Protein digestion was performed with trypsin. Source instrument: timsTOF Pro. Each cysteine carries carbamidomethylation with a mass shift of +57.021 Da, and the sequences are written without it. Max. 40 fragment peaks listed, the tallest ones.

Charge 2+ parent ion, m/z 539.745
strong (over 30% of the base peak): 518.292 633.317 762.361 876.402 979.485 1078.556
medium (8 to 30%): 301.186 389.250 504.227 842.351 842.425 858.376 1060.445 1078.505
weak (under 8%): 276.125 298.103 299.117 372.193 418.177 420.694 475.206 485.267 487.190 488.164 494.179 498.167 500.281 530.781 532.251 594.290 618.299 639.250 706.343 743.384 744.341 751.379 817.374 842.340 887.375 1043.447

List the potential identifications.
AMNEDETLR
Conf.: 0.99

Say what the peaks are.
299.117 is b(3)-H2O, 389.250 is y(3), 488.164 is internal NEDE, 500.281 is y(4)-H2O, 504.227 is y(8) 2+, 518.292 is y(4), 633.317 is y(5), 762.361 is y(6), 876.402 is y(7)

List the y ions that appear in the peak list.
y3, y4, y5, y6, y7 and y8.

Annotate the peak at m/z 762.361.
The identity of the m/z 762.361 peak is y(6): the last 6 residues (EDETLR), charge 1+.

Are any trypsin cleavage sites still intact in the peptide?
Missed sites: 0.